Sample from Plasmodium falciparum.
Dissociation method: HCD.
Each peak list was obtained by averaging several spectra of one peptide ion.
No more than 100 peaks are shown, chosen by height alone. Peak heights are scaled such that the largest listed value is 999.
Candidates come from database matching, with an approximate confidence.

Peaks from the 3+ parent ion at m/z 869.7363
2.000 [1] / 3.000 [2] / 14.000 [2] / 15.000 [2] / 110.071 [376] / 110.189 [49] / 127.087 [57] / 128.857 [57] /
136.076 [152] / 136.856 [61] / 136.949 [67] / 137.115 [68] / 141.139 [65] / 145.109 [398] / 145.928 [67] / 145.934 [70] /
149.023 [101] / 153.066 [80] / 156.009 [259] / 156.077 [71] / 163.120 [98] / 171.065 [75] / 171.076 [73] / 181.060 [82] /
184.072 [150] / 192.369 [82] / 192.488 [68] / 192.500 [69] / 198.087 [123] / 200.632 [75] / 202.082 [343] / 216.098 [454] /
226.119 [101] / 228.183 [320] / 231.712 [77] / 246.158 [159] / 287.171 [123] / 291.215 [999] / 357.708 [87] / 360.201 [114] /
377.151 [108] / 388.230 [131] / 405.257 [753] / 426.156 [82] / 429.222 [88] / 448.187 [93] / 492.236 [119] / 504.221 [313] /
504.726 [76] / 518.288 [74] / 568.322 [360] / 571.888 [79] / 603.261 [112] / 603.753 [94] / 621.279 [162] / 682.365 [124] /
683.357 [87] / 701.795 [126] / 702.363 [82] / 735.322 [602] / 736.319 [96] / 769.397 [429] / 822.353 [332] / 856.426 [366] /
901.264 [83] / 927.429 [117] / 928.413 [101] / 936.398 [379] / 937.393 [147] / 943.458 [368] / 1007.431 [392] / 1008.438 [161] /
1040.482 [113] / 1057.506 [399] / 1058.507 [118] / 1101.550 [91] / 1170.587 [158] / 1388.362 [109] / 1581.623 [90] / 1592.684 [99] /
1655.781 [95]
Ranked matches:
- [+144.1021]-TNC[+57.0215]TNSNANTNTLNSSSNYNK[+144.1021] [near certain]
Modifications: an iTRAQ 4-plex tag on the N-terminus, carbamidomethylation on C3 and an iTRAQ 4-plex tag on K21 | Share of listed intensity explained: 64% | Residues whose order the peaks leave open: C3-T4, N9-T12
Identified fragments: 136.076 immonium Y, 145.109 intact tag, 184.072 int. NS-H2O, 198.087 int. TN-H2O, 202.082 int. NS, 216.098 int. TN, 246.158 b1+, 291.215 y1+, 360.201 b2+, 388.230 y2-NH3+, 405.257 y2+, 492.236 a3+, 568.322 y3+, 621.279 b4+, 682.365 y4+, 683.357 y4+ 13C, 735.322 b5+, 736.319 b5+ 13C, 769.397 y5+, 822.353 b6+, 856.426 y6+, 936.398 b7+, 937.393 b7+ 13C, 943.458 y7+, 1007.431 b8+, 1008.438 b8+ 13C, 1040.482 y8-NH3+, 1057.506 y8+, 1058.507 y8+ 13C, 1170.587 y9+